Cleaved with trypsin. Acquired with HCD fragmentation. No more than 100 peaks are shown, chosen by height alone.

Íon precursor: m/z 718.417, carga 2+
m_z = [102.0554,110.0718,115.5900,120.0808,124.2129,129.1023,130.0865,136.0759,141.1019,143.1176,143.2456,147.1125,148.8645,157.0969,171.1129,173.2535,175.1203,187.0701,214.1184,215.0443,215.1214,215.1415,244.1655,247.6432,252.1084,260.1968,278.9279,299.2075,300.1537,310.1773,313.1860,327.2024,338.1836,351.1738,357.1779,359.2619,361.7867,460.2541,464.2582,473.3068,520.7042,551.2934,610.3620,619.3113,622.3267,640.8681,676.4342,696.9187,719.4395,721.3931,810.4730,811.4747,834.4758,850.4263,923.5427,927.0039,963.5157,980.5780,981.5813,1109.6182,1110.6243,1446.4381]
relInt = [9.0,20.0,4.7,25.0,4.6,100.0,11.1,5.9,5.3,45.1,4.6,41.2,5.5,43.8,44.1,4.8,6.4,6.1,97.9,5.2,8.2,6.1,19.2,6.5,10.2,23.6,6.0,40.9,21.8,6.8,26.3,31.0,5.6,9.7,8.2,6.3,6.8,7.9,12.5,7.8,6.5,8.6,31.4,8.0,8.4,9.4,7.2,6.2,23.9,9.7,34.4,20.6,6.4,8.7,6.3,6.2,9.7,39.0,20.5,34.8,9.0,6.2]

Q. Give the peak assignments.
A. 102.0554 E immonium | 110.0718 H immonium | 129.1023 a1 | 130.0865 y1-NH3 | 143.1176 internal-GI-CO | 147.1125 y1 | 157.0969 b1 | 171.1129 internal-GI | 187.0701 internal-EG | 214.1184 b2 | 215.1214 b2 iso1 | 252.1084 internal-HN | 260.1968 y2 | 299.2075 a3 | 300.1537 internal-GIE | 327.2024 b3 | 351.1738 internal-HNV | 357.1779 internal-GIEG | 359.2619 y3 | 464.2582 internal-LHNV | 473.3068 y4 | 610.3620 y5 | 810.4730 y7 | 811.4747 y7 iso1 | 963.5157 b9 | 980.5780 y9 | 981.5813 y9 iso1 | 1109.6182 y10 | 1110.6243 y10 iso1

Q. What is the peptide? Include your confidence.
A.
1. [+43.0058]-LGIEGLSLHNVLK, secure, 99%